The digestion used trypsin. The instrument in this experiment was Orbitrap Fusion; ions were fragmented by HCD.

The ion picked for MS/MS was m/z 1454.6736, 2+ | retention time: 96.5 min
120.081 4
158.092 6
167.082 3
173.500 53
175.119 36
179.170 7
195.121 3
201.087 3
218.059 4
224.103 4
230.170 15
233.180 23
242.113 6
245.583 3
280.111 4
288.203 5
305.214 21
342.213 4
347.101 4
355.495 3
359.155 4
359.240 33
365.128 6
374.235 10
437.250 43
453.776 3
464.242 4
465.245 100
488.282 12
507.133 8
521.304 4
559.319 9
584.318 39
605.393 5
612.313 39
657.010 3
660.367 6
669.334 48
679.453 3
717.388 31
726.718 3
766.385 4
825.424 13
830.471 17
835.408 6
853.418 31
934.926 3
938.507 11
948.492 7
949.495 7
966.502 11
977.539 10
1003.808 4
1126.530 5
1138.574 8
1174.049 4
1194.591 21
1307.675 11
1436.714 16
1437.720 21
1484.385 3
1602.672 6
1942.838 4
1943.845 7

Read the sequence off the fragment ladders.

With a charge of 2+, the precursor at m/z 1454.6736 amounts to 2907.333 Da as a neutral molecule.

y series (read from the C-terminus; start 19.018, water plus a proton):
y1 175.119: +156.101 = R
y2 288.203: +113.084 = L/I
y3 359.240: +71.037 = A
y4 488.282: +129.042 = E
y5 559.319: +71.037 = A
y6 660.367: +101.048 = T
y7 717.388: +57.021 = G
y8 830.471: +113.083 = L/I
y9 977.539: +147.068 = F
y11 1194.591: +217.052 = possibly C(+57.02) + G (order not shown)
y12 1307.675: +113.084 = L/I
y13 1436.714: +129.039 = E
y 1942.838: +506.124 = a gap, not read here
From: last y ion; to: whole peptide (MH+); difference: 965.50 = a gap, not read here

Take a proton (1.007) as the start and read the b series from the N-terminus:
b1 465.245: +464.238 = C(+57.02) with the terminal +304.21
b2 612.313: +147.068 = F
b3 669.334: +57.021 = G
b4 766.385: +97.051 = P
b5 853.418: +87.033 = S
b6 966.502: +113.084 = L/I
b7 1126.530: +160.028 = C(+57.02)

b 1126.530 plus y 1436.714 differs from the neutral mass plus two protons by 346.10 = possibly C(+57.02) + W (order not shown)

Sequence with mass gaps: [TMTpro]-C[Carbamidomethyl]FGPSLC[Carbamidomethyl](346.10 Da)EL(217.052 Da)FLGTAEALR. Leu and Ile weigh the same, so both are written L.

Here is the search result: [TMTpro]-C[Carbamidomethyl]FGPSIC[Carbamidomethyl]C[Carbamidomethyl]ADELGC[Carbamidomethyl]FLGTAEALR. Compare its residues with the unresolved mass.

346.10: C[Carbamidomethyl]AD, 346.095 by calculation
217.052: GC[Carbamidomethyl], 217.052 by calculation
The whole peptide comes to 2907.335 Da, against 2907.333 measured.

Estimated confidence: 0.99
Peak annotations: 175.119 = y_1 | 288.203 = y_2 | 359.240 = y_3 | 488.282 = y_4 | 559.319 = y_5 | 660.367 = y_6 | 717.388 = y_7 | 830.471 = y_8 | 977.539 = y_9 | 1194.591 = y_11 | 1307.675 = y_12 | 1436.714 = y_13 | 1942.838 = y_17 | 465.245 = b_1 | 612.313 = b_2 | 669.334 = b_3 | 766.385 = b_4 | 853.418 = b_5 | 966.502 = b_6 | 1126.530 = b_7 | 158.092 = y_1-NH3 | 342.213 = y_3-NH3 | 835.408 = b_5-H2O | 948.492 = b_6-H2O | 437.250 = a_1 | 584.318 = a_2 | 825.424 = a_5 | 938.507 = a_6 | 201.087 = AE internal | 218.059 = GC[Carbamidomethyl] internal | 224.103 = GPS-H2O internal | 242.113 = GPS internal | 347.101 = C[Carbamidomethyl]AD internal | 359.155 = GTAE internal | 365.128 = GC[Carbamidomethyl]F internal | 507.133 = C[Carbamidomethyl]C[Carbamidomethyl]AD internal | 120.081 = imm(F) | 305.214 = intact tag | 949.495 = b_6-H2O isotope | 1437.720 = y_13 isotope | 1943.845 = y_17 isotope